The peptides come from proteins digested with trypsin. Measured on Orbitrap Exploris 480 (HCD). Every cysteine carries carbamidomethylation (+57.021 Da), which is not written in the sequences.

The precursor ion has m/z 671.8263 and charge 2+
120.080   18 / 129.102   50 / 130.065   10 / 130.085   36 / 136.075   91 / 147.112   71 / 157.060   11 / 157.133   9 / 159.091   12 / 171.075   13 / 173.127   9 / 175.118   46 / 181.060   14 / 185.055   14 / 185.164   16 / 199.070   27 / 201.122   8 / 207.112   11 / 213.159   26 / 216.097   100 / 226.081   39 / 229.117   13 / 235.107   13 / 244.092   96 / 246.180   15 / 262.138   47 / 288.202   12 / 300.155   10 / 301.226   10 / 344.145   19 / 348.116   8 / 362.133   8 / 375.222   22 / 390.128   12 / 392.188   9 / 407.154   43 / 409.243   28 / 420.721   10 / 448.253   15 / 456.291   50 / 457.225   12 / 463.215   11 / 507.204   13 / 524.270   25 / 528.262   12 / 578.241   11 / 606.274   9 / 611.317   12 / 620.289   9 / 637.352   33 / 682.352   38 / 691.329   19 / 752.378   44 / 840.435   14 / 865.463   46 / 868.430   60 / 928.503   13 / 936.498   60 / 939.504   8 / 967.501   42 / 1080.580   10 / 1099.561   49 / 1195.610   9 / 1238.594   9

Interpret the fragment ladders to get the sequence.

Converting the precursor at m/z 671.8263 (2+) to neutral mass gives 1341.638 Da.

Reading from the C-terminal end, the y series starts at water plus a proton (19.018):
y1 147.112: +128.094 = K
y2 246.180: +99.068 = V
y3 409.243: +163.063 = Y
y4 524.270: +115.027 = D
y5 637.352: +113.082 = L/I
y6 752.378: +115.026 = D
y7 865.463: +113.085 = L/I
y8 936.498: +71.035 = A
y9 1099.561: +163.063 = Y
Final y -> MH+: 243.08 = a gap consistent with D + Q, or E + N, or G + W

b-ion ladder, read starting at the N-terminus, from a single proton (1.007):
b2 244.092: +243.085 = a gap consistent with D + Q, or E + N, or G + W
b3 407.154: +163.062 = Y

Sequence with mass gaps: {243.085}YALDLDYVK. Any L could be I.

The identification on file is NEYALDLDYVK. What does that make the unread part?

- NE: calculated 243.086, observed 243.085
The peptide's calculated mass is 1341.645 Da.

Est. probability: 0.99
Fragment matches:
- 147.112: y1
- 246.180: y2
- 409.243: y3
- 524.270: y4
- 637.352: y5
- 752.378: y6
- 865.463: y7
- 936.498: y8
- 1099.561: y9
- 244.092: b2
- 407.154: b3
- 129.102: y1-H2O
- 130.085: y1-NH3
- 226.081: b2-H2O
- 390.128: b3-NH3
- 216.097: a2
- 201.122: int(LD-CO)
- 207.112: int(YA-CO)
- 229.117: int(LD)
- 235.107: int(YA)
- 300.155: int(ALD)
- 344.145: int(DLD)
- 457.225: int(LDLD)
- 463.215: int(YALD)
- 507.204: int(DLDY)
- 136.075: immonium Y